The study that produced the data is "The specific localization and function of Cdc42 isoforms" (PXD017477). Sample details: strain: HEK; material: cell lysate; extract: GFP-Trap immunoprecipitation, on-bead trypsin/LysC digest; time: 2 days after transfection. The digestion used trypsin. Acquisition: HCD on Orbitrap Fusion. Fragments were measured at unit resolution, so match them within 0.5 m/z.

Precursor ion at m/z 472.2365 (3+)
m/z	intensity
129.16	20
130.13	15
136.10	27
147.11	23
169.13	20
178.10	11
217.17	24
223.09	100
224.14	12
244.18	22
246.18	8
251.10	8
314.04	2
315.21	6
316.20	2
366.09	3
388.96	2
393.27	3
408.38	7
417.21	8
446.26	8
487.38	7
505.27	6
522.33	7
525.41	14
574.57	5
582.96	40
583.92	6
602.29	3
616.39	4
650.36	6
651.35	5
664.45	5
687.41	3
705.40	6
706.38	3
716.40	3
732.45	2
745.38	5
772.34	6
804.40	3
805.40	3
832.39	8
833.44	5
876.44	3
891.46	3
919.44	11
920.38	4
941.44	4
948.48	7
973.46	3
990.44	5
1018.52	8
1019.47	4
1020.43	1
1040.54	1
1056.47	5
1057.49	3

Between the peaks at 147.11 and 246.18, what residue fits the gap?
Observed difference: 99.07. Matching residue: valine (V). Residue mass: 99.07.

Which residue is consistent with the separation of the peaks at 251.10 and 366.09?
The match is aspartate (D): gap 114.99, residue mass 115.03.

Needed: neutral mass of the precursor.
Subtract 1.00728 from the m/z and multiply the result by 3: 1413.688 Da.

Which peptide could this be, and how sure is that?
* SYDTDQGRVFVK (0.99)

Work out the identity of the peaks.
  129.16 y1-18
  136.10 imm. Y
  147.11 y1
  223.09 a2
  246.18 y2
  251.10 b2
  366.09 b3
  393.27 y3
  417.21 y7^2
  525.41 y9^2
  582.96 y10^2
  664.45 y11^2
  705.40 y6
  706.38 y6 isotope
  948.48 y8

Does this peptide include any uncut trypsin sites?
1 found, after R8.

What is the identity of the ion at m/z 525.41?
The signal at m/z 525.41 corresponds to y9^2, namely the last 9 residues (TDQGRVFVK), charge 2+.

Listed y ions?
y1, y2, y3, y6, y7, y8, y9, y10 and y11.